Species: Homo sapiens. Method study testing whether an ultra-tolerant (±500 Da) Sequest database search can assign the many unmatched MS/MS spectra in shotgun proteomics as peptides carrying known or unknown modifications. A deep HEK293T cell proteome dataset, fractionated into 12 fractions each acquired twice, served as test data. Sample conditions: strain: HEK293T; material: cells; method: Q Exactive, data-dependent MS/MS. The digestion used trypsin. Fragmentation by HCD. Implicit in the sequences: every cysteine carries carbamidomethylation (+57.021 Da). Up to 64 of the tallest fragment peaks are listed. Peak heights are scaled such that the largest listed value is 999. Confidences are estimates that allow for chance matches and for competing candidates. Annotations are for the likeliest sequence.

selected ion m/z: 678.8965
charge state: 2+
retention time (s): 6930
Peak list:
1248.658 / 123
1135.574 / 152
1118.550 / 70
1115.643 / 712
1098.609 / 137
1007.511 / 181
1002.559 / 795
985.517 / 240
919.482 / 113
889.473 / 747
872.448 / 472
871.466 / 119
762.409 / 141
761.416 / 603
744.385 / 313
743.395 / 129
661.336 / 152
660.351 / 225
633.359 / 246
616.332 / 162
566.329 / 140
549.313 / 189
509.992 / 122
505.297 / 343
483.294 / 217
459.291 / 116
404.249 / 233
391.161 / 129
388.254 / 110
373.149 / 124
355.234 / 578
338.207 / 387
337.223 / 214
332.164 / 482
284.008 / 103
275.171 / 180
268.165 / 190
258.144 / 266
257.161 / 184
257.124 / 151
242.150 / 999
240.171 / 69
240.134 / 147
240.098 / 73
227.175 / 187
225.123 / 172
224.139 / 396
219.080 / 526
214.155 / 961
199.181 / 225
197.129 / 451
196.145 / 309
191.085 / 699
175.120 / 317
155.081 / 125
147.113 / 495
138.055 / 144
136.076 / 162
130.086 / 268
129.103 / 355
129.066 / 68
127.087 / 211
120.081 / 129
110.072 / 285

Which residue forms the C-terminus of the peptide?
K, that is, lysine.

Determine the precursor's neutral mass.
Neutral mass = 2 × (m/z − 1.00728) = 1355.778 Da.

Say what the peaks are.
| m/z | ion |
|---|---|
| 129.103 | y1-H2O |
| 130.086 | y1-NH3 |
| 147.113 | y1 |
| 199.181 | internal LL-CO |
| 214.155 | a2 |
| 224.139 | b2-H2O |
| 225.123 | b2-NH3 |
| 227.175 | internal LL |
| 240.134 | internal SGL-H2O |
| 242.150 | b2 |
| 257.124 | internal QQ |
| 258.144 | internal SGL |
| 337.223 | b3-H2O |
| 338.207 | b3-NH3 |
| 355.234 | b3 |
| 404.249 | y4 |
| 483.294 | internal LLQQ |
| 505.297 | y5 |
| 616.332 | y6-NH3 |
| 633.359 | y6 |
| 744.385 | y7-NH3 |
| 761.416 | y7 |
| 871.466 | y8-H2O |
| 872.448 | y8-NH3 |
| 889.473 | y8 |
| 1002.559 | y9 |
| 1098.609 | y10-NH3 |
| 1115.643 | y10 |

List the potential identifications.
QLLLQQQTSGLK [99%]

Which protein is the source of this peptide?
Forkhead box protein P2 (FOXP2, O15409), residues 63 to 74.

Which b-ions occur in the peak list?
b2 and b3.